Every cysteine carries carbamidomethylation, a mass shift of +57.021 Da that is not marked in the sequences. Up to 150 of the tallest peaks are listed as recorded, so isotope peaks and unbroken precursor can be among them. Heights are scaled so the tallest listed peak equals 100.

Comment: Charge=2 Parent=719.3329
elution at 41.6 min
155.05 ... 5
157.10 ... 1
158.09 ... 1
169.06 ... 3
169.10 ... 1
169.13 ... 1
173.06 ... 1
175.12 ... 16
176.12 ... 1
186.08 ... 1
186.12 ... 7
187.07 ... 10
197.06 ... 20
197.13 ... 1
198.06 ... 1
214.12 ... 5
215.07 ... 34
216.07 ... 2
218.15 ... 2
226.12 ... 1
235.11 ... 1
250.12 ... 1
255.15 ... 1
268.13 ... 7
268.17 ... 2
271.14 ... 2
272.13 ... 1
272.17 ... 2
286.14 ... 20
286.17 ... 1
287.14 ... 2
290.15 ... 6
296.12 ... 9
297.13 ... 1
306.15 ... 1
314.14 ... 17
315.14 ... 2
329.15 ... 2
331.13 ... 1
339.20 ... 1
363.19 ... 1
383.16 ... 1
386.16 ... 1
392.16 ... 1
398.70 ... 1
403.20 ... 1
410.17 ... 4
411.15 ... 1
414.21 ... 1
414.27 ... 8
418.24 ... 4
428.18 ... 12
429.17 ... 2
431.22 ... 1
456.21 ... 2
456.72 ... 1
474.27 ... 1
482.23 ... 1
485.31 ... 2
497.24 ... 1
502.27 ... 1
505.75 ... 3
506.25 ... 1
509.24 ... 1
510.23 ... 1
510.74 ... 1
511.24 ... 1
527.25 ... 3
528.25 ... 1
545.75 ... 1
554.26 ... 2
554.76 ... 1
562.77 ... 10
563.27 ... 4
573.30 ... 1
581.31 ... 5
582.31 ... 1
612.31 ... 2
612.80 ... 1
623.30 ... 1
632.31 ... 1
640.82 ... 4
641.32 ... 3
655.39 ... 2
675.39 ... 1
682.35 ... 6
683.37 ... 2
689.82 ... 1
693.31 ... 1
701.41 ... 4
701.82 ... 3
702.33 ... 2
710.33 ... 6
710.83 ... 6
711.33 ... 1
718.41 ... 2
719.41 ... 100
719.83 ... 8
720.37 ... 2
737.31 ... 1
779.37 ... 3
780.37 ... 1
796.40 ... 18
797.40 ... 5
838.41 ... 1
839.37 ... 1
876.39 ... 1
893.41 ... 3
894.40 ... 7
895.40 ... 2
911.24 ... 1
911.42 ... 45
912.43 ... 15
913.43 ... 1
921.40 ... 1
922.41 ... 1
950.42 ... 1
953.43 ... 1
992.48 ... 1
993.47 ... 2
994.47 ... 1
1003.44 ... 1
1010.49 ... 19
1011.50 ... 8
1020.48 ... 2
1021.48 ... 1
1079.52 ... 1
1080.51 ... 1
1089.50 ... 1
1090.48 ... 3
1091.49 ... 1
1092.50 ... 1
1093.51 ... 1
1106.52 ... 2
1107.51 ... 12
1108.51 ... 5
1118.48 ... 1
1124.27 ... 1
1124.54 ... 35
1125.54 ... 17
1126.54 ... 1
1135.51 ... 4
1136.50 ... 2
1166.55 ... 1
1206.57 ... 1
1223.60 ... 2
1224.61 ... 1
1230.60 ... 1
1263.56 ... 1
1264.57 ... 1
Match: (+42.01)-DGVNVDNTYKDR
Conf.: medium
Also possible: none close
Peak assignments: 175.12: y1 +R, 290.15: y2 +D, 418.24: y3 +K, 581.31: y4 +Y, 682.35: y5 +T, 796.40: y6 +N, 398.70: y6^2, 911.42: y7 +D, 456.21: y7^2, 1010.49: y8 +V, 505.75: y8^2, 1124.54: y9 +N, 562.77: y9^2, 1223.60: y10 +V, 612.31: y10^2, 640.82: y11^2 +G, 215.07: b2 +(+42.01)-DG, 314.14: b3 +V, 428.18: b4 +N, 527.25: b5 +V, 1263.56: b11, 158.09: y1-NH3, 779.37: y6-NH3, 893.41: y7-H2O, 894.40: y7-NH3, 992.48: y8-H2O, 993.47: y8-NH3, 497.24: y8-NH3^2, 1106.52: y9-H2O, 1107.51: y9-NH3, 554.26: y9-NH3^2, 1206.57: y10-NH3, 632.31: y11-NH3^2, 197.06: b2-H2O, 296.12: b3-H2O, 410.17: b4-H2O, 411.15: b4-NH3, 509.24: b5-H2O, 187.07: a2, 286.14: a3, 710.33: prec-H2O^2, 710.83: prec-NH3^2, 157.10: int. GV, 186.12: int. VN-CO, 214.12: int. VN, 271.14: int. GVN, 329.15: int. NVD, 331.13: int. DNT, 176.12: y1 iso1, 198.06: b2-H2O iso1, 216.07: b2 iso1, 287.14: a3 iso1, 297.13: b3-H2O iso1, 315.14: b3 iso1, 456.72: y7^2 iso1, 506.25: y8^2 iso1, 528.25: b5 iso1, 554.76: y9-NH3^2 iso1, 563.27: y9^2 iso1, 582.31: y4 iso1, 612.80: y10^2 iso1, 641.32: y11^2 iso1, 711.33: prec-NH3^2 iso1, 780.37: y6-NH3 iso1, 797.40: y6 iso1, 895.40: y7-NH3 iso1, 912.43: y7 iso1, 913.43: y7 iso2, 994.47: y8-NH3 iso1, 1011.50: y8 iso1, 1108.51: y9-NH3 iso1, 1125.54: y9 iso1, 1126.54: y9 iso2, 1224.61: y10 iso1, 1264.57: b11 iso1

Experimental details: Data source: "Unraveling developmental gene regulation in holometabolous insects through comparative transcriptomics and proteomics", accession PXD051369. Organism: Bombyx mori. The sample: material: whole animal; time: pupa, day 3 post-pupation; stage: pupa. The digestion used trypsin. Spectra from Orbitrap Exploris 480, fragmentation method HCD.